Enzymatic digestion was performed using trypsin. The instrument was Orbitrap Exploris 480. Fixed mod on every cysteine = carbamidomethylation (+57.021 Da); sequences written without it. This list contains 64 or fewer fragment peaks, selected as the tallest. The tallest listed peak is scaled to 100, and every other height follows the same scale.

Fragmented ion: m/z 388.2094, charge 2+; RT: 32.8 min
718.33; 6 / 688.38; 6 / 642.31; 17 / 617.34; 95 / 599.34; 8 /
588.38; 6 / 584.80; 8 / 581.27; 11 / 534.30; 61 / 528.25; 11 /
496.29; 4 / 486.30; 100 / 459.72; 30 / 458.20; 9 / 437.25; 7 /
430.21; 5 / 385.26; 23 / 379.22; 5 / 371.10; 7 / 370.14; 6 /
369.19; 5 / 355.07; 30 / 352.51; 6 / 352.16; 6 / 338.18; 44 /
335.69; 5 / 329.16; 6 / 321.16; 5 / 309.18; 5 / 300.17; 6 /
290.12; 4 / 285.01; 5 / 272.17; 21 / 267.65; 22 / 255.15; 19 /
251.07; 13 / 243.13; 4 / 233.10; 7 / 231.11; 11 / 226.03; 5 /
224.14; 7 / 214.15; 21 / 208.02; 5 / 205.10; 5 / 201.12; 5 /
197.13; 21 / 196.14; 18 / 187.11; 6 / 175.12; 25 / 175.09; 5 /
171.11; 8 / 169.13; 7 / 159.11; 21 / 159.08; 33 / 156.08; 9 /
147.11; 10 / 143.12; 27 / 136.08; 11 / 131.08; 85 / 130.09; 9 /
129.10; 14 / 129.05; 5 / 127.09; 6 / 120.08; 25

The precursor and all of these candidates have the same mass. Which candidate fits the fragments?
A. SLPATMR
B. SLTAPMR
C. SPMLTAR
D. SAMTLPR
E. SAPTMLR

Result: D, SAMTLPR. The b and y ion matches total 3 for A, 3 for B, 2 for C, 9 for D and 5 for E.

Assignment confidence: secure
Peak assignments: 486.30 y4, 617.34 y5, 131.08 a2, 159.08 b2, 175.12 y1, 385.26 y3, 272.17 y2, 255.15 y2-NH3, 599.34 y5-H2O, 233.10 internal-MT, 688.38 y6, 300.17 y5-H2O++, 205.10 internal-MT-CO, 309.18 y5++, 335.69 y6-H2O++, 290.12 b3